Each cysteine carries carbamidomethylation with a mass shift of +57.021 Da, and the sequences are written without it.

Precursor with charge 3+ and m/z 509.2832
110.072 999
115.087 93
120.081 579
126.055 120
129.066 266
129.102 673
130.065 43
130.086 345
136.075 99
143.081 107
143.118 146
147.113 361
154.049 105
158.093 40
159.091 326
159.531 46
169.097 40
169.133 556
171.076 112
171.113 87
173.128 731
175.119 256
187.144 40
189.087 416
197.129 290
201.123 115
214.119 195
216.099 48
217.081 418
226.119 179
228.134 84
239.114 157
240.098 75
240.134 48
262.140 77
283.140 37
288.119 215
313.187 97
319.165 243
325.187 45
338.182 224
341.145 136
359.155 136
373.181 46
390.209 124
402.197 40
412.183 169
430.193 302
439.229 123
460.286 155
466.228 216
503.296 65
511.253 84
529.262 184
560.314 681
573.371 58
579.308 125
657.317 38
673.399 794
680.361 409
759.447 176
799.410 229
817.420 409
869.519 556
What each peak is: {"673.399": "y6+", "560.314": "y5+", "869.519": "y8+", "217.081": "b2+", "189.087": "a2+", "430.193": "b5+", "175.119": "y1+", "288.119": "b3+", "214.119": "AAA internal", "529.262": "b6+", "412.183": "b5-H2O+", "341.145": "b4-H2O+", "359.155": "b4+", "390.209": "y3+", "313.187": "AAAV internal", "511.253": "b6-H2O+", "503.296": "y4+", "373.181": "y3-NH3+", "325.187": "VQP internal", "402.197": "a5+", "158.093": "y1-NH3+", "657.317": "b7+"}
Assignment: SEAAAVQPVIGISQR
Confidence: high, 99%
Bond coverage: 11 of 14
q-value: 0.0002
Source protein: Phosphoinositide-3-kinase-interacting protein 1 (PIK3IP1, Q96FE7)
Organism: Homo sapiens

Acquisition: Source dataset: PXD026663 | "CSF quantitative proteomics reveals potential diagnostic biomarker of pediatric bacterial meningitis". The biological source of the sample is Homo sapiens. Proteins were digested with trypsin. These spectra were measured on Q Exactive. Fragment peaks have been charge-reduced to 1+ wherever their charge could be determined.